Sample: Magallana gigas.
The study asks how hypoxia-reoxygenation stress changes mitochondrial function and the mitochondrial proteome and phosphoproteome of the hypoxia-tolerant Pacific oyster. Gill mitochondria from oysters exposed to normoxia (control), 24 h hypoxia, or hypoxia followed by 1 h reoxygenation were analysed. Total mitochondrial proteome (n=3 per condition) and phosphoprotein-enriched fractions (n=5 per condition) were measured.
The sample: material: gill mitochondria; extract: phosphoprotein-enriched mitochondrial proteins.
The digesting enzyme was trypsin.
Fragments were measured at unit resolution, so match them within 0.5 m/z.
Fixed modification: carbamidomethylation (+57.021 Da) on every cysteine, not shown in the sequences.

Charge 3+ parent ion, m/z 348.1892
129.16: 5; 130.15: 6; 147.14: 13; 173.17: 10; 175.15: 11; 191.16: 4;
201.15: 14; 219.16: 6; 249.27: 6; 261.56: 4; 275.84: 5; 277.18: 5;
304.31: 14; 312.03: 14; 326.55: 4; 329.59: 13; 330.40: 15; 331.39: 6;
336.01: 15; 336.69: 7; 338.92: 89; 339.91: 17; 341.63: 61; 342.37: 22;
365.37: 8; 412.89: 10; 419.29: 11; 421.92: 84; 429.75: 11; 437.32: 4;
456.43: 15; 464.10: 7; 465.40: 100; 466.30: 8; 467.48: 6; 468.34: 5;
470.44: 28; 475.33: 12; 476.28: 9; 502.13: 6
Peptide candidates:
- LSLAHSSAEK 0.99
Formula: C44H75N13O16 | Calculated mass: 1041.5455 Da | Bonds covered: 5 of 9 | Observed mass: 1041.546 Da | Stretches of unproven order: H5-E9
Ion assignments:
129.16: 5 <?>; 130.15: 6 <?>; 147.14: 13 <y1>; 173.17: 10 <a2>; 175.15: 11 <?>; 191.16: 4 <?>;
201.15: 14 <b2>; 219.16: 6 <?>; 249.27: 6 <?>; 261.56: 4 <?>; 275.84: 5 <?>; 277.18: 5 <?>;
304.31: 14 <?>; 312.03: 14 <?>; 326.55: 4 <?>; 329.59: 13 <y6(2+)>; 330.40: 15 <?>; 331.39: 6 <?>;
336.01: 15 <?>; 336.69: 7 <?>; 338.92: 89 <?>; 339.91: 17 <?>; 341.63: 61 <?>; 342.37: 22 <precursor-18(3+)>;
365.37: 8 <y7(2+)>; 412.89: 10 <?>; 419.29: 11 <?>; 421.92: 84 <y8(2+)>; 429.75: 11 <?>; 437.32: 4 <?>;
456.43: 15 <?>; 464.10: 7 <?>; 465.40: 100 <y9(2+)>; 466.30: 8 <?>; 467.48: 6 <?>; 468.34: 5 <?>;
470.44: 28 <?>; 475.33: 12 <?>; 476.28: 9 <?>; 502.13: 6 <?>